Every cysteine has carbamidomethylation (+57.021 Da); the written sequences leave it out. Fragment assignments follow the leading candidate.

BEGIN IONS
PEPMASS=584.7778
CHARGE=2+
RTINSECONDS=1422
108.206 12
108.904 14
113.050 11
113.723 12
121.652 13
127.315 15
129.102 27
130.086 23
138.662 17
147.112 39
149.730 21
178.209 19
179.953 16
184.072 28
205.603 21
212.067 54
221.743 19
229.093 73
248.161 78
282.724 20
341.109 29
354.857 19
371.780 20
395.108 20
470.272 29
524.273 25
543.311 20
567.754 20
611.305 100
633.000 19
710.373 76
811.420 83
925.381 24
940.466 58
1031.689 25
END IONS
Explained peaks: 129.102 y1-H2O, 130.086 y1-NH3, 147.112 y1, 212.067 b2-NH3, 229.093 b2, 248.161 y2, 341.109 b3-NH3, 524.273 y4, 611.305 y5, 710.373 y6, 811.420 y7, 940.466 y8
Peptide: NNETVSFETK, high, 99%
Molecular formula: C49H77N13O20
Calculated monoisotopic mass: 1167.5408 Da
Explained intensity: 60%
Order not shown by the fragments: F7-E8

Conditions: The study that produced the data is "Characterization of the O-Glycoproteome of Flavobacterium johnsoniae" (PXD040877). Sample: Flavobacterium johnsoniae UW101. Experimental condition: strain: UW101; extract: SDS-PAGE gel bands, trypsin digest. Protease for the digest: trypsin. The instrument used was Orbitrap Fusion Lumos.